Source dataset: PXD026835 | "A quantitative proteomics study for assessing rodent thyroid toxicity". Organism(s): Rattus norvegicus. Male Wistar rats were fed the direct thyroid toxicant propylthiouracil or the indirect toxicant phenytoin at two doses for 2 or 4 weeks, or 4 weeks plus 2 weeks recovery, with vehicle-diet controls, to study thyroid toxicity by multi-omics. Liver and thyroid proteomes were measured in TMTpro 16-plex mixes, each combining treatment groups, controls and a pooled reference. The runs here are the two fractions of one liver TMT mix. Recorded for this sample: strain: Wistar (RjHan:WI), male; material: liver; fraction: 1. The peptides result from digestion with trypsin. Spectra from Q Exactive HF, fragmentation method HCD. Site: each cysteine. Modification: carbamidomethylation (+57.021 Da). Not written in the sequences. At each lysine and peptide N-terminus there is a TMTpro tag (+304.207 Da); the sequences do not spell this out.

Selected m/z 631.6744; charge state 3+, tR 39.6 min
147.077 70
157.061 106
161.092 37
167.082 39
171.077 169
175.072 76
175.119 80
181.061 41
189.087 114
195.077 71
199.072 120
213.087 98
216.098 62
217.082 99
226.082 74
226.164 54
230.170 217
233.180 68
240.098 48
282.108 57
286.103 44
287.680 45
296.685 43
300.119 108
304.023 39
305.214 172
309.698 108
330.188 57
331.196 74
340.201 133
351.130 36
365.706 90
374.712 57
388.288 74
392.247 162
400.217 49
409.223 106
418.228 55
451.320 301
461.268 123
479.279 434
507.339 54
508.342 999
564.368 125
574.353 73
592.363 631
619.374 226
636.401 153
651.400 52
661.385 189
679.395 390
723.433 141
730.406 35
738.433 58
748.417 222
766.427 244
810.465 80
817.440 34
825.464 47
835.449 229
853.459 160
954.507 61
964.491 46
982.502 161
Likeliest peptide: SSLSSSETSSQGK
Confidence in the match: firm, 99%
Other candidates: none
Elemental formula: C65[13C]14H135N17[15N]4O31; Error: +1.6 ppm; Precursor neutral mass: 1892.001 Da
Explained peaks: 147.08 (int SS-CO), 157.06 (int SS-H2O), 161.09 (int TS-CO), 171.08 (int TS-H2O), 175.07 (int SS), 189.09 (int TS), 199.07 (int SE-H2O), 216.10 (int SQ), 217.08 (int SE), 226.16 (y1²⁺), 305.21 (intact tag), 392.25 (b1), 451.32 (y1), 461.27 (b2-H2O), 479.28 (b2), 508.34 (y2), 564.37 (a3), 574.35 (b3-H2O), 592.36 (b3), 619.37 (y3-NH3), 636.40 (y3), 651.40 (a4), 661.39 (b4-H2O), 679.40 (b4), 723.43 (y4), 738.43 (a5), 748.42 (b5-H2O), 766.43 (b5), 810.47 (y5), 825.46 (a6), 835.45 (b6-H2O), 853.46 (b6), 954.51 (a7), 964.49 (b7-H2O), 982.50 (b7)